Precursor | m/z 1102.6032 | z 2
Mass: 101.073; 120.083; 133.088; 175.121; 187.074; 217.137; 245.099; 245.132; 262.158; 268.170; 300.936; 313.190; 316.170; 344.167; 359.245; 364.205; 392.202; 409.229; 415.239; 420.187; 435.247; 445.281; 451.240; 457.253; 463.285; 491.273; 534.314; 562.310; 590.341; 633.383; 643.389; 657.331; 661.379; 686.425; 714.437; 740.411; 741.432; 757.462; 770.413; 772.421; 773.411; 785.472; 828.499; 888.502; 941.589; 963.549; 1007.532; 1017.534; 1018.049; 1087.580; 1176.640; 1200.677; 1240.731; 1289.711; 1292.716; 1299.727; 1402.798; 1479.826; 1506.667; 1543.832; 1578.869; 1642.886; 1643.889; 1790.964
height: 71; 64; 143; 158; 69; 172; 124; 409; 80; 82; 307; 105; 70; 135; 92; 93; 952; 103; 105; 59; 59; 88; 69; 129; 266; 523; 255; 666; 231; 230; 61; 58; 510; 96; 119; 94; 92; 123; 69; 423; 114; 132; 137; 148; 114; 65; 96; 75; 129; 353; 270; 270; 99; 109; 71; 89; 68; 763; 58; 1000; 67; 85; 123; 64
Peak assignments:
y1 +R: 175.121
y3 +AI: 359.245
y6 +GNI: 643.389
y7 +A: 714.437
y8 +A: 785.472
y11 +GNM: 1087.580
y12 +I: 1200.677
y13 +V: 1299.727
y15 +PM[+15.9949]: 1543.832
y15(2+): 772.421
y16 +V: 1642.886
y19(2+) +PFF: 1017.534
b3 +VAP: 268.170
b4 +F: 415.239
b5 +F: 562.310
b6 +V: 661.379
y15-64: 1479.826
b7-18: 740.411
a5: 534.314
a6: 633.383
internal APF: 316.170
internal VPM[+15.9949]: 344.167
internal PFF: 392.202
internal PM[+15.9949]VI: 457.253
internal PFFV: 491.273
imm(F): 120.083
y16 isotope: 1643.889
Candidate: VAPFFVPM[+15.9949]VIGNMAAGNIAIR (confidence 99%)
Theoretical neutral mass: 2203.1646 Da
Backbone bonds with an ion: 13 of 20
Observed mass: 2203.192 Da
Residues the ladder does not order: V1-A2, P7-M8, G11-M13, G16-I18, A19-I20

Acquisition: Experimental condition: material: bacterial cells; medium: meat simulation medium; time: exponential growth phase. Cleaved with trypsin. Tandem mass spectra were obtained on Q Exactive HF-X by means of HCD fragmentation.